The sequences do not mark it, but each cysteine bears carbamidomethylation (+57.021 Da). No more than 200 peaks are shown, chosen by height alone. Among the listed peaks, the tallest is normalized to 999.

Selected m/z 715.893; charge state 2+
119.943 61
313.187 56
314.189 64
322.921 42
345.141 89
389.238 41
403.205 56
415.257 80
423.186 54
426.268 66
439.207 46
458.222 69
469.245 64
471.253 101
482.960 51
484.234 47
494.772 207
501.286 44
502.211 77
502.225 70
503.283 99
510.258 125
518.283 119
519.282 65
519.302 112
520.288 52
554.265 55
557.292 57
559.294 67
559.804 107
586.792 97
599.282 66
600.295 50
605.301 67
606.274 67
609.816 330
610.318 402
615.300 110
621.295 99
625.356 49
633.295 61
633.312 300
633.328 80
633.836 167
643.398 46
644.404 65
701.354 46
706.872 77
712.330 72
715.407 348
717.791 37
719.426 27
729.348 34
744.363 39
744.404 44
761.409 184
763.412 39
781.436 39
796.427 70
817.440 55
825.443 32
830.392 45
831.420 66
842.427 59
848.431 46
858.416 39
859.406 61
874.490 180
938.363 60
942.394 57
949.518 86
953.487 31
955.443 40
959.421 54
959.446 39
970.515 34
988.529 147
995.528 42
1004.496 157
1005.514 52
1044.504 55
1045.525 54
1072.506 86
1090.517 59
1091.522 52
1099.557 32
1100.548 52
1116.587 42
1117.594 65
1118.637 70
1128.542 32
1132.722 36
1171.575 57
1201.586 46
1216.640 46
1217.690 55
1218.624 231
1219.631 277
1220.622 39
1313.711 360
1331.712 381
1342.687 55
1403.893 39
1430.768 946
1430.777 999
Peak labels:
int TEN	345.141
y3	389.238
y8(2+)	494.772
y4	518.283
y4 13C	519.282
b5	557.292
y9(2+)	559.294
y10(2+)	609.816
y10(2+) 13C	610.318
y5-H2O	615.300
y5	633.312
b11-H2O(2+)	633.836
parent-H2O(2+)	706.872
y6	761.409
b7-NH3	781.436
y7	874.490
y8-H2O	970.515
y8	988.529
y9-H2O	1099.557
y9-NH3	1100.548
y9	1117.594
b10	1171.575
y10-NH3	1201.586
y10	1218.624
y10 13C	1219.631
y11-H2O	1313.711
y11	1331.712
parent	1430.777
Call: VLTENIKDEELK (99%)
Formula: C62H107N15O23
Bonds covered: 10 of 11
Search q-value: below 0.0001
Neutral mass: 1429.771 Da
Order not fixed by the main ion series: L11-K12

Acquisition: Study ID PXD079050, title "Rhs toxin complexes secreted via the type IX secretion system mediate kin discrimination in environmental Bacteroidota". The sample was prepared from Chryseobacterium nematophagum. Conditions of this sample: material: culture supernatant (secreted proteins); genotype: wild type; time: overnight culture; extract: TCA precipitation. The protein sample was treated with trypsin for digestion. Mass spectrometer: timsTOF HT.